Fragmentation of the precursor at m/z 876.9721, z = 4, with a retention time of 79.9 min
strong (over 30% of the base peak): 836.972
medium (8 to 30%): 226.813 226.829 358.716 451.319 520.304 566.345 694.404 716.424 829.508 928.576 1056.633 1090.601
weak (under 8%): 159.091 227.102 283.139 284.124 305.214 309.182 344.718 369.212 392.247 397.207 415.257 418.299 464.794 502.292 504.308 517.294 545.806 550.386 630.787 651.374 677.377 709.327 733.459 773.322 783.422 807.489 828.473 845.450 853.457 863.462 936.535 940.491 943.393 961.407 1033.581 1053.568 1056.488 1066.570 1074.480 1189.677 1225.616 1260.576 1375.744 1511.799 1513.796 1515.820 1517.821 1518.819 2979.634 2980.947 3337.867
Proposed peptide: (+304.21)-SQPVLVQPGQTGAM(+15.99)NSTLWVGPEIQDK(+304.21), 99%
PTMs: a TMTpro tag on the N-terminus, oxidation on M14 and a TMTpro tag on K27
Elemental formula: C142[13C]14H252N36[15N]4O48S
Intensity explained: 46%
Bond coverage: 15 of 26
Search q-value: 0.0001
Residues whose order the peaks leave open: P3-V4, P8-L18
Peak assignments:
| m/z | ion |
|---|---|
| 451.319 | y1 |
| 566.345 | y2 |
| 694.404 | y3 |
| 807.489 | y4 |
| 936.535 | y5 |
| 1033.581 | y6 |
| 517.294 | y6^2 |
| 1090.601 | y7 |
| 545.806 | y7^2 |
| 1189.677 | y8 |
| 1375.744 | y9 |
| 392.247 | b1 |
| 520.304 | b2 |
| 716.424 | b4 |
| 829.508 | b5 |
| 928.576 | b6 |
| 1056.633 | b7 |
| 677.377 | y3-NH3 |
| 502.292 | b2-H2O |
| 227.102 | PE internal |
| 283.139 | QPG internal |
| 284.124 | GPE internal |
| 397.207 | GPEI internal |
| 159.091 | W immonium |
| 305.214 | cleaved tag |

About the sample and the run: Digestion enzyme: trypsin. The mass spectrometer was Orbitrap Fusion Lumos.